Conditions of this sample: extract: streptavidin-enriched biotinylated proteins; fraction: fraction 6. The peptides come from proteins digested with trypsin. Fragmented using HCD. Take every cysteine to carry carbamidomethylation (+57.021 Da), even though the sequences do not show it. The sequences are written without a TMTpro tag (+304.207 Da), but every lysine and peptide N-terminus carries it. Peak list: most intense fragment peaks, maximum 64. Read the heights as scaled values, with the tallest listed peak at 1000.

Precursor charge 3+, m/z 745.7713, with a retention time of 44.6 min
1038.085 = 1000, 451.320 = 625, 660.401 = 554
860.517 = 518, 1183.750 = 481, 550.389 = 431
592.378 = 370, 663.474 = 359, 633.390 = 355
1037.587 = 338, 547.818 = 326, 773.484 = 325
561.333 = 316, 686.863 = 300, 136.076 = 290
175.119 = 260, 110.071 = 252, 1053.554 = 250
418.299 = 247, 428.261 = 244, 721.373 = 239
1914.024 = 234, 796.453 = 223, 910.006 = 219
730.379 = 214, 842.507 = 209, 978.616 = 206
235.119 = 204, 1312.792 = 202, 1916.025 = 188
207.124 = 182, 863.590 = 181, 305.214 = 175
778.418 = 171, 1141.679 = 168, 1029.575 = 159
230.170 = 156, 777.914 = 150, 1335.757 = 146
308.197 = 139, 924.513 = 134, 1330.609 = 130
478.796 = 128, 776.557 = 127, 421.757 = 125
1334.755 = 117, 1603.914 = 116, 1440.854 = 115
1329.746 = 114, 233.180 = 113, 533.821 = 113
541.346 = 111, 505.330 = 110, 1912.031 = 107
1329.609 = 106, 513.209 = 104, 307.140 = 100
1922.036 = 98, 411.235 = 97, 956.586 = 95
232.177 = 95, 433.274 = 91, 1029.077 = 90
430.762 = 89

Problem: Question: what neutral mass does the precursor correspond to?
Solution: Neutral mass: 2234.292 Da; formula: (m/z − 1.00728) × 3.

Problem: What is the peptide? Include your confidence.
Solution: QGAVISPHYDSLLVK
Confidence: 99%

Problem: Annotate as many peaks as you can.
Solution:
110.071: H immonium
136.076: Y immonium
207.124: internal PH-CO
235.119: internal PH
305.214: whole tag
433.274: b1
451.320: y1
513.209: internal PHYD
547.818: b8^2
550.389: y2
561.333: b3
660.401: b4
663.474: y3
686.863: b10^2
721.373: b11-H2O^2
730.379: b11^2
773.484: b5
776.557: y4
777.914: b12-H2O^2
778.418: b12-H2O^2 13C
842.507: b6-H2O
860.517: b6
863.590: y5
978.616: y6
1141.679: y7

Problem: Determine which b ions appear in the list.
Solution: b1, b3, b4, b5, b6, b8, b10 and b11.

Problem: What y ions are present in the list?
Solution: y1, y2, y3, y4, y5, y6 and y7.